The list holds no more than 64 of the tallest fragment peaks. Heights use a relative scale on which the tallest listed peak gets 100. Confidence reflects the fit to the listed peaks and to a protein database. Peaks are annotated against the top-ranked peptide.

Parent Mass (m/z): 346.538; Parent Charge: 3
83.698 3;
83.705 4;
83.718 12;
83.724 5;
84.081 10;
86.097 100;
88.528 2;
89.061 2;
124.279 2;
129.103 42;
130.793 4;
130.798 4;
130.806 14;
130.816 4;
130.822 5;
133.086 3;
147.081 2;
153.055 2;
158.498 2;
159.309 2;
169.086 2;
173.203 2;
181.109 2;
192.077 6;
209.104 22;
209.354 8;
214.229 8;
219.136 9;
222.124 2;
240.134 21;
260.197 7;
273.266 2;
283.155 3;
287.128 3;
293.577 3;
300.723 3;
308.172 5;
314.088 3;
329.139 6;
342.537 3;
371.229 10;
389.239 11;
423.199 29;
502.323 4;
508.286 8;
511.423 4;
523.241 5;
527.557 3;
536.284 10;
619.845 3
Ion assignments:
260.197 y2
389.239 y3
502.323 y4
209.104 b2
308.172 b3
423.199 b4
536.284 b5
371.229 y3-H2O
181.109 a2
508.286 a5
84.081 imm. K-NH3
86.097 imm. L/I
Peptide: AHVDLIEKL
Match confidence: confident, 99%
Elemental formula: C47H80N12O14 | Monoisotopic mass: 1036.5917 Da | Backbone bonds with an ion: 6 of 8 | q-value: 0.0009 | From protein: DNA-directed RNA polymerases I, II, and III subunit RPABC5 (POLR2L, P62875) | Taxon: Homo sapiens | Neutral mass: 1036.592 Da

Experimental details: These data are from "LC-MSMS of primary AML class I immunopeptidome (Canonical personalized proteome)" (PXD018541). Sample from Homo sapiens. The sample: material: leukemic blasts; clinical group: acute myeloid leukemia; extract: MHC class I peptides. Measurement was carried out with no protease digestion. The instrument was Q Exactive HF.